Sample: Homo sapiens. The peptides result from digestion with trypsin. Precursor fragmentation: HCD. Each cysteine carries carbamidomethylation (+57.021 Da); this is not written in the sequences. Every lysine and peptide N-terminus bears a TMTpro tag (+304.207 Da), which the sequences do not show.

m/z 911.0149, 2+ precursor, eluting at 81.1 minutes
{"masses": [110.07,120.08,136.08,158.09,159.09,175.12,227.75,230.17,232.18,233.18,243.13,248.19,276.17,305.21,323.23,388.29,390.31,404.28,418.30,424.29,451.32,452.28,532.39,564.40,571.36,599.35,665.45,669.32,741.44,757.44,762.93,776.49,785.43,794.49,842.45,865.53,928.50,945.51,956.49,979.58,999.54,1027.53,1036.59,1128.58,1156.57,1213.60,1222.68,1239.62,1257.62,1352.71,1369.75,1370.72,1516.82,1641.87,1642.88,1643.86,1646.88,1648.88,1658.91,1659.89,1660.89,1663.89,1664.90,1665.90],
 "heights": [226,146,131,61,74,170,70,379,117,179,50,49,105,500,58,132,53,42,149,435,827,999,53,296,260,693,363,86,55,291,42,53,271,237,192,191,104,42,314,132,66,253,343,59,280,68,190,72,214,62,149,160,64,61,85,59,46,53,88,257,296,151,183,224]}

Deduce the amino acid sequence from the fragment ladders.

The neutral mass is 1820.015 Da for the 2+ precursor at m/z 911.0149.

y fragments, read from the C-terminus, starting with one water and one proton (19.018):
y1 451.32: +432.30 = K(+304.21)
y2 564.40: +113.08 = L/I
y3 665.45: +101.05 = T
y4 794.49: +129.04 = E
y5 865.53: +71.04 = A
y6 979.58: +114.05 = N
y7 1036.59: +57.01 = G
y8 1222.68: +186.09 = W
y9 1369.75: +147.07 = F
Last y ion to MH+: 451.27 = F with the terminal +304.21

Reading from the N-terminal end, the b series starts at a proton (1.007):
b1 452.28: +451.27 = F with the terminal +304.21
b2 599.35: +147.07 = F
b3 785.43: +186.08 = W
b4 842.45: +57.02 = G
b5 956.49: +114.04 = N
b6 1027.53: +71.04 = A
b7 1156.57: +129.04 = E
b8 1257.62: +101.05 = T
The whole peptide (MH+ - H2O) lies 545.39 above the last b ion, matching maybe K(+304.21) + L/I; order not shown

The peptide assignment is FFWGNAETLK, for which the calculated mass is 1820.012 Da. The masses do not tell L from I, so that choice is not read from the ladders.

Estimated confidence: 0.99
Annotation:
120.08  Imm-F
159.09  Imm-W
305.21  cleaved tag
424.29  a1
451.32  y1
452.28  b1
564.40  y2
571.36  a2
599.35  b2
665.45  y3
757.44  a3
776.49  y4-H2O
785.43  b3
794.49  y4
842.45  b4
865.53  y5
928.50  a5
956.49  b5
979.58  y6
999.54  a6
1027.53  b6
1036.59  y7
1128.58  a7
1156.57  b7
1222.68  y8
1239.62  b8-H2O
1257.62  b8
1352.71  b9-H2O
1369.75  y9